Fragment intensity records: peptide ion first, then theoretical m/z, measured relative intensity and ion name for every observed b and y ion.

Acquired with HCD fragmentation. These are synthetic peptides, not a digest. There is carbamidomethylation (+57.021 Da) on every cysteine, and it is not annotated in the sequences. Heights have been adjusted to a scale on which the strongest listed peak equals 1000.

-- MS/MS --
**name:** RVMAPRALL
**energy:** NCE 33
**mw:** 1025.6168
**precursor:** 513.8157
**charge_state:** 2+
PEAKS
132.102|369 = y1
245.186|322 = y2
356.208|1000 = b6 2+
387.217|190 = b3
391.726|298 = b7 2+
448.268|536 = b8 2+
458.254|726 = b4
555.307|60 = b5
569.377|286 = y5
640.414|298 = y6
771.455|988 = y7
870.523|976 = y8

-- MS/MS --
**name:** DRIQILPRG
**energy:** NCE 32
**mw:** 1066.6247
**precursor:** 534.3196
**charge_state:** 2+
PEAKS
257.143|10 = b4 2+
272.135|70 = b2
329.193|100 = y3
385.219|20 = b3
442.277|100 = y4
476.806|1000 = y8 2+
496.804|140 = b8 2+
513.278|40 = b4
555.361|110 = y5
626.362|110 = b5
683.420|180 = y6
739.446|250 = b6
796.504|190 = y7

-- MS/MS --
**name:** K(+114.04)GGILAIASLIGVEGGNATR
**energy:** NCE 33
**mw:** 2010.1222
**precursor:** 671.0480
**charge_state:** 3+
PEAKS
175.119|40 = y1
276.167|30 = y2
327.700|30 = b6 2+
347.204|10 = y3
384.242|120 = b7 2+
402.204|10 = y8 2+
419.761|120 = b8 2+
461.247|30 = y4
463.277|80 = b9 2+
470.272|20 = b4
487.257|30 = y10 2+
518.268|80 = y5
519.819|20 = b10 2+
575.290|440 = y6
583.356|60 = b5
654.393|350 = b6
704.332|400 = y7
767.477|150 = b7
803.401|180 = y8
838.515|70 = b8
860.422|1000 = y9
925.547|180 = b9
973.506|310 = y10
1038.631|170 = b10
1086.590|30 = y11
1151.715|20 = b11
1173.622|30 = y12
1208.736|30 = b12

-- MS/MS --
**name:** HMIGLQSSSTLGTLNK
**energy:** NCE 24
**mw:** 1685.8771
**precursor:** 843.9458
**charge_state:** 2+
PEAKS
147.113|53 = y1
261.156|158 = y2
269.107|842 = b2
374.240|105 = y3
382.191|316 = b3
439.212|105 = b4
532.309|158 = y5
552.296|158 = b5
645.393|53 = y6
680.355|211 = b6
775.416|158 = y15 2+
833.473|53 = y8
920.505|105 = y9
1007.537|316 = y10
1042.499|53 = b10
1135.595|263 = y11
1155.583|158 = b11
1212.604|53 = b12
1248.679|105 = y12
1305.701|631 = y13
1418.785|1000 = y14
1426.736|105 = b14
1540.779|105 = b15
1549.825|158 = y15